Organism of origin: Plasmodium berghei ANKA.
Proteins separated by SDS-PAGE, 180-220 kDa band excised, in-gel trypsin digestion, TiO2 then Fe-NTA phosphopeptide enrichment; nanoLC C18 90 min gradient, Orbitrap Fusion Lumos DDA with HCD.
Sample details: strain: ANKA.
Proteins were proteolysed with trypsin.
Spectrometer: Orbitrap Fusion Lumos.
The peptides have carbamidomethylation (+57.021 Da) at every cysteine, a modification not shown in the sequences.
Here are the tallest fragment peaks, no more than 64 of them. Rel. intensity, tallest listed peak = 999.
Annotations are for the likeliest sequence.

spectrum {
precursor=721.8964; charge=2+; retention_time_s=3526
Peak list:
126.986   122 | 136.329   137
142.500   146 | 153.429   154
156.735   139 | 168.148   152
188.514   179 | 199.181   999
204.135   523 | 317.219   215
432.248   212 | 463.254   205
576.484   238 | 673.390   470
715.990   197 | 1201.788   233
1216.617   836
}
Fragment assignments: 204.14 [y2 +GK], 317.22 [y3 +I], 432.25 [y4 +D], 673.39 [y6 +QL], 1216.62 [y11], 199.18 [a2]
Candidate peptides: {"LLSDNNIQLDIGK": "90%"}
Modifications: none | Chemical formula: C62H107N17O22 | Theoretical neutral mass: 1441.7777 Da | Error: +0.4 ppm | Explained intensity: 63% | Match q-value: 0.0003 | Taxon: Plasmodium berghei | Observed mass: 1441.778 Da | Residues the ladder does not order: S3-I7, Q8-L9, G12-K13